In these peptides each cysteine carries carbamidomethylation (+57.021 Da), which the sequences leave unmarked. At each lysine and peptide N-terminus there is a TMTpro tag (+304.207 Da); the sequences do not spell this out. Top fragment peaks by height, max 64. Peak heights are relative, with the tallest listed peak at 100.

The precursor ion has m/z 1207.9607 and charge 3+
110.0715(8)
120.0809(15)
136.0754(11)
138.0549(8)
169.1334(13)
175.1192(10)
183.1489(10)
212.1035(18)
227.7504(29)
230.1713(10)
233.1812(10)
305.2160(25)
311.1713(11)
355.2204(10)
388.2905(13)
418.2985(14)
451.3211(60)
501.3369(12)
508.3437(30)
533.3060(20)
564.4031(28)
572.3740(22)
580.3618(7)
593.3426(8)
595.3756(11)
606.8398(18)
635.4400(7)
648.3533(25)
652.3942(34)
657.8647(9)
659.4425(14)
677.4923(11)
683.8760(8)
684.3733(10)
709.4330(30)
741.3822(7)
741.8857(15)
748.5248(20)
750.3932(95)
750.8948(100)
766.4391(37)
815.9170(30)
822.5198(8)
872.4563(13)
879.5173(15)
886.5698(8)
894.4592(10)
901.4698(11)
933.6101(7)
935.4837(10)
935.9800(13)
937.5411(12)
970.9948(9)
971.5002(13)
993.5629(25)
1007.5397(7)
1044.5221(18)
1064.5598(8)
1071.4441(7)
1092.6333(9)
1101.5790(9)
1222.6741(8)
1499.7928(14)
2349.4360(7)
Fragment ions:
- 110.0715: immonium H
- 120.0809: immonium F
- 305.2160: cleaved tag
- 355.2204: b4^2
- 451.3211: y1
- 501.3369: b2
- 508.3437: y2
- 533.3060: b7^2
- 572.3740: b3
- 595.3756: y3
- 606.8398: b8^2
- 648.3533: b9-H2O^2
- 652.3942: y4
- 683.8760: b10-H2O^2
- 684.3733: b10-NH3^2
- 709.4330: b4
- 741.3822: b11-H2O^2
- 741.8857: b11-NH3^2
- 750.3932: b11^2
- 750.8948: b11^2 iso1
- 766.4391: y5
- 815.9170: b12^2
- 822.5198: b5
- 872.4563: b13^2
- 879.5173: y6
- 935.4837: b15-H2O^2
- 935.9800: b15-NH3^2
- 937.5411: b6
- 970.9948: b16-H2O^2
- 971.5002: b16-NH3^2
- 993.5629: y7
- 1044.5221: b17^2
- 1092.6333: y8
- 1499.7928: b11
Possible identities:
- PVAHIDQFTADMLGSAELAEEVNLNGSGK: 99%
PTMs: only the fixed ones
Theoretical neutral mass: 3620.8642 Da
Source protein: T-complex protein 1 subunit delta (CCT4, P50991)
Protein positions: 344-372
Observed mass: 3620.860 Da
Order not fixed by the main ion series: P1-V2, T9-D11, G14-E17, L18-E21

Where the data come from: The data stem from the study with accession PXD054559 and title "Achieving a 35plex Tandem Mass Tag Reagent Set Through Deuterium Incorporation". Taxon: Homo sapiens. Conditions of this sample: material: cells. Cleaved with trypsin. For these spectra the fragmentation method was HCD.